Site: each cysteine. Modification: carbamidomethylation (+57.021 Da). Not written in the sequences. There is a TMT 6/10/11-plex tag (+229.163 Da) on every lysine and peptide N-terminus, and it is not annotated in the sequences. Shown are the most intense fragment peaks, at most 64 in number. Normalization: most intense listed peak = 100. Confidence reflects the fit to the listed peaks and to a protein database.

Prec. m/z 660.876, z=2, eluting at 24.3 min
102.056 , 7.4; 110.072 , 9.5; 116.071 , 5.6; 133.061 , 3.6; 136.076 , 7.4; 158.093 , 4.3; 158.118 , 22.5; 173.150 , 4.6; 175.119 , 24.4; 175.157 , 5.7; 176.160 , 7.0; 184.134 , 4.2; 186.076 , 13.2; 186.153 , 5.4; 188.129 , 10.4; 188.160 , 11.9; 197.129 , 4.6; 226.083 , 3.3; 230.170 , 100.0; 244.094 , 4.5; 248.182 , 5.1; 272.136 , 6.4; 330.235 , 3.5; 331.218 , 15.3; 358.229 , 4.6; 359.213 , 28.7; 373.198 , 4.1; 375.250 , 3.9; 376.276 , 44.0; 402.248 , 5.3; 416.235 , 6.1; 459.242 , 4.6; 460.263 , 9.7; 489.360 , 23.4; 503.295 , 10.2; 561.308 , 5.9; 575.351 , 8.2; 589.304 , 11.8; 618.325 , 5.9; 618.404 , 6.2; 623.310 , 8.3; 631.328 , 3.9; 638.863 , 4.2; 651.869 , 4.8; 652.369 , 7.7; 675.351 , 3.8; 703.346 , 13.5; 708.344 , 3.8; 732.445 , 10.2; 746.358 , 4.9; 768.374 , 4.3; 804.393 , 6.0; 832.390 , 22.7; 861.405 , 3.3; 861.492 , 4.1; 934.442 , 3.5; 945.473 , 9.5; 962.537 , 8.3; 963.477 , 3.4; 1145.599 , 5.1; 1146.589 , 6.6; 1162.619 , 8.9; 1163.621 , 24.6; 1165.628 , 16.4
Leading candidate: ETENELK
Reliability: secure
Modified residues: only the fixed ones; Molecular formula: C51[13C]8H99N11[15N]2O20; Theoretical neutral mass: 1319.7338 Da; Intensity explained: 51%; Bonds covered: 6 of 6; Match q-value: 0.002; Protein: CD48 antigen (Cd48, P18181); Measured neutral mass: 1319.737 Da
Peak identities: 102.056 = immonium E; 230.170 = intact tag; 331.218 = a1; 359.213 = b1; 376.276 = y1; 460.263 = b2; 489.360 = y2; 561.308 = a3; 589.304 = b3; 618.404 = y3; 651.869 = p-H2O++; 675.351 = a4; 703.346 = b4; 732.445 = y4; 804.393 = a5; 832.390 = b5; 861.492 = y5; 945.473 = b6; 962.537 = y6

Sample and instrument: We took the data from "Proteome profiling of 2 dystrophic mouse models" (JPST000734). Organism: Mus musculus. Sample details: strain: C57BL/6 background; material: tibialis anterior muscle; health: mixed: healthy and Duchenne muscular dystrophy models; time: 80 weeks of age; multiplexed genotypes: wild type, mdx, mdx52 (3 mice each); fraction: IEF fraction 33. Proteins were subjected to digestion with trypsin. Fragmentation: HCD; instrument: Q Exactive.